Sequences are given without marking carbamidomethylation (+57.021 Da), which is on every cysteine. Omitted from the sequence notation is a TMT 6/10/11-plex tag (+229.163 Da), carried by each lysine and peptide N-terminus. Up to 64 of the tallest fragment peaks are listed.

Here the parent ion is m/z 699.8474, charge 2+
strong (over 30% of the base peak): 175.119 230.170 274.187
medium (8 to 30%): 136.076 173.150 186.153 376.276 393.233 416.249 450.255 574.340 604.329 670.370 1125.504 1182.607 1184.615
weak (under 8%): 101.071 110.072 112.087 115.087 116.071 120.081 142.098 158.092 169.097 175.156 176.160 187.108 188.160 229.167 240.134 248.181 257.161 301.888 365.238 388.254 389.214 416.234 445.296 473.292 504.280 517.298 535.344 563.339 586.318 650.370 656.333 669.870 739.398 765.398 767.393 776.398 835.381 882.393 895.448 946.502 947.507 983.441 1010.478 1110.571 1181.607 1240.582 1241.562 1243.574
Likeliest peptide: WTSYQDDVR - 99%
Mods: only the fixed ones; Formula: C59[13C]4H92N15[15N]O20; Calculated mass: 1397.6778 Da; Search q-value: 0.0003; Taxon: Mus musculus; Residues the ladder does not order: none
Labelled peaks:
intact tag: 230.170
y2: 274.187
y1: 175.119
Y immonium: 136.076
b7: 1125.504
b1: 416.249
b3: 604.329
y3: 389.214
b6: 1010.478
y1-NH3: 158.092
b2: 517.298
a1: 388.254
b5: 895.448
b4: 767.393
y2-NH3: 257.161
y8: 983.441
b3-H2O: 586.318
Q immonium: 101.071
a4: 739.398
R-NH3 immonium: 112.087
y7: 882.393

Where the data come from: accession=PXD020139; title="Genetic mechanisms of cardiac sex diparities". The sample analysed here came from Mus musculus. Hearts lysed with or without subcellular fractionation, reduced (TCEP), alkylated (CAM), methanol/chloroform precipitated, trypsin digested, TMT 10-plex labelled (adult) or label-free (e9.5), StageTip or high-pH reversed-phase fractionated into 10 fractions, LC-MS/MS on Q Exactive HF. Proteins were subjected to digestion with trypsin. Instrument and fragmentation method: Q Exactive HF, HCD.